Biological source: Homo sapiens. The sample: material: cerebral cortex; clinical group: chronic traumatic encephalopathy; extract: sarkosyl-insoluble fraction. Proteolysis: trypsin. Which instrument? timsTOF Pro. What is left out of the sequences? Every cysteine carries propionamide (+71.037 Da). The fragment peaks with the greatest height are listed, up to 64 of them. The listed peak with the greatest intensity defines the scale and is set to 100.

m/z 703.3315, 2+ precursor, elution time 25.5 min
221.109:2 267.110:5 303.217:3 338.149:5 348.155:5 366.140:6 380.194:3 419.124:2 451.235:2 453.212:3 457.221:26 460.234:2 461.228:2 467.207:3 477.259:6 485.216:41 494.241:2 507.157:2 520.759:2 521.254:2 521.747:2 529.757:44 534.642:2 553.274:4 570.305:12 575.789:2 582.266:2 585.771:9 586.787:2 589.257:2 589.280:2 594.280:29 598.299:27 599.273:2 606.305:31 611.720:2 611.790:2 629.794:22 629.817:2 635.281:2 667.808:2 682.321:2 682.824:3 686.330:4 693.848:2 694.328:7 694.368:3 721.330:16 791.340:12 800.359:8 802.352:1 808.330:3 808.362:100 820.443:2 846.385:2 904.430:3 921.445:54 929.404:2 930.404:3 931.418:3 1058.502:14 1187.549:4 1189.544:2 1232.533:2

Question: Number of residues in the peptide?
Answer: Length: 11 residues.

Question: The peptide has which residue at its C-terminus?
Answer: Arginine, symbol R.

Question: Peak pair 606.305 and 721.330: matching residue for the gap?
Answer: The match is aspartate (D): gap 115.025, residue mass 115.027.

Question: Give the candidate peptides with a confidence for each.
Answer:
1. FAEHISDECKR (high, 99%)

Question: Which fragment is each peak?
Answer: 267.110: internal EH, 303.217: y2, 338.149: internal AEH, 348.155: b3, 380.194: internal EHI, 419.124: internal DEC, 453.212: internal HISD, 457.221: a4, 460.234: y3-NH3, 461.228: y7^2+, 467.207: b4-H2O, 477.259: y3, 485.216: b4, 520.759: y8-H2O^2+, 529.757: y8^2+, 570.305: a5, 585.771: y9-NH3^2+, 589.280: y4-NH3, 594.280: y9^2+, 598.299: b5, 606.305: y4, 629.794: y10^2+, 694.328: parent-H2O^2+, 721.330: y5, 791.340: y6-NH3, 800.359: b7, 808.362: y6, 904.430: y7-NH3, 921.445: y7, 929.404: b8, 930.404: b8 isotope, 1058.502: y8, 1187.549: y9

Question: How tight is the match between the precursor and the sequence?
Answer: m/z (calc) = 703.3301; error = +2.0 ppm.

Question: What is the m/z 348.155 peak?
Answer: The signal at m/z 348.155 is annotated b3: the first 3 residues (FAE), charge 1+.